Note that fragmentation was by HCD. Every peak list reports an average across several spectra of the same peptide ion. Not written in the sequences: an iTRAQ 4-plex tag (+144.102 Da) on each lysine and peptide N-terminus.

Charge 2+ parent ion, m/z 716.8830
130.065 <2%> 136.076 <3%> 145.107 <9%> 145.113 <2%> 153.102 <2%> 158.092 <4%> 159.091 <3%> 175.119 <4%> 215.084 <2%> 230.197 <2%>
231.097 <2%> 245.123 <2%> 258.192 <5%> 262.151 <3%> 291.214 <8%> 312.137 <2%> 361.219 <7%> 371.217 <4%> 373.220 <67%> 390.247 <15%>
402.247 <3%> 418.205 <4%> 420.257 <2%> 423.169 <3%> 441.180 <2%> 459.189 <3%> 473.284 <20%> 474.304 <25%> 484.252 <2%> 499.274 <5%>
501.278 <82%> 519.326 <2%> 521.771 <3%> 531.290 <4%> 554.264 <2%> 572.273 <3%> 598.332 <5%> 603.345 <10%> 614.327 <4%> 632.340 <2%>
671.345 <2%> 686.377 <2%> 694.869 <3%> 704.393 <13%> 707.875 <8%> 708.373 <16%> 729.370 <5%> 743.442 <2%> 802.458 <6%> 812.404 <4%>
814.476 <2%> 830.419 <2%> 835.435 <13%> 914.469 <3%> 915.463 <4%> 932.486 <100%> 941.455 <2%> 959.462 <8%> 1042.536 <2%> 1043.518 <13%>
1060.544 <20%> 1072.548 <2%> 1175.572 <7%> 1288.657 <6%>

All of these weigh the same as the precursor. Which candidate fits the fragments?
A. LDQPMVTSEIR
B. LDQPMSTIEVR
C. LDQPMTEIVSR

Answer: C

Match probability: 0.99
Fragment matches: y1 = 175.119, y2 = 262.151, y3 = 361.219, y4 = 474.304, y5 = 603.345, y6 = 704.393, y7 = 835.435, y8 = 932.486, y9 = 1060.544, y10 = 1175.572, b1 = 258.192, b2 = 373.220, b3 = 501.278, b4 = 598.332, b5 = 729.370, b6 = 830.419, b7 = 959.462, b8 = 1072.548, y1-NH3 = 158.092, y2-NH3 = 245.123, y6-H2O = 686.377, y8-H2O = 914.469, y8-NH3 = 915.463, y9-H2O = 1042.536, y9-NH3 = 1043.518, y9-H2O++ = 521.771, b3-NH3 = 484.252, b6-H2O = 812.404, b7-H2O = 941.455, a1 = 230.197, a3 = 473.284, p-H2O++ = 707.875, p-NH3++ = 708.373, internal-TE = 231.097, internal-PMTE = 459.189, internal-PMTEI = 572.273, internal-PMTEIV = 671.345, cleaved tag = 145.107